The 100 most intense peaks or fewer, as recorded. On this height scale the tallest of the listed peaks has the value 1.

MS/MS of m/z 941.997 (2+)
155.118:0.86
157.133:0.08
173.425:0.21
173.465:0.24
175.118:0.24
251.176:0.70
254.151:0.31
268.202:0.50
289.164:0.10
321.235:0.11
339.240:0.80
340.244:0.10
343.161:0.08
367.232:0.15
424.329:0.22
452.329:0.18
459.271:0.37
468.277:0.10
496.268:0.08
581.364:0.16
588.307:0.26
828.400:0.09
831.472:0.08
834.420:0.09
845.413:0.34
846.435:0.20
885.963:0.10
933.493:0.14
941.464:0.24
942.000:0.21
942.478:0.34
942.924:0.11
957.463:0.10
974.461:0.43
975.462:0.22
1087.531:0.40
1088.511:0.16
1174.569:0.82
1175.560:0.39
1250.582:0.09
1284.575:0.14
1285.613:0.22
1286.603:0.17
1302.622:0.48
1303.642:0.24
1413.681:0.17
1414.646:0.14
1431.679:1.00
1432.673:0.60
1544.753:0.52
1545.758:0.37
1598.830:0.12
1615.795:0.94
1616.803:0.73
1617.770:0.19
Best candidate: (+26)-LKAIEQSIEQEEGLNR 80%
Assigned peaks:
1431.68,y12
1615.80,y14
1174.57,y10
339.24,b3
1616.80,y14 M+1
251.18,b2-NH3
1432.67,y12 M+1
1544.75,y13
268.20,b2
1302.62,y11
974.46,y8
1087.53,y9
1545.76,y13 M+1
459.27,y4
845.41,y7
588.31,y5
175.12,y1
975.46,y8 M+1
424.33,a4
1285.61,y11-NH3
942.00,p 2+
846.44,b15-NH3 2+
452.33,b4
1413.68,y12-H2O
581.36,b5
933.49,p-NH3 2+
1414.65,y12-NH3
340.24,b3 M+1
289.16,y2
828.40,y7-NH3

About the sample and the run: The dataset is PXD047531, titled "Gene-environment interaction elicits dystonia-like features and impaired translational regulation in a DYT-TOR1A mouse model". Species of origin: Mus musculus. The sample: material: cerebral cortex; treatment: naive (no nerve injury); fraction: 5. Proteolysis: trypsin. Instrument: Orbitrap Fusion; fragmentation: HCD.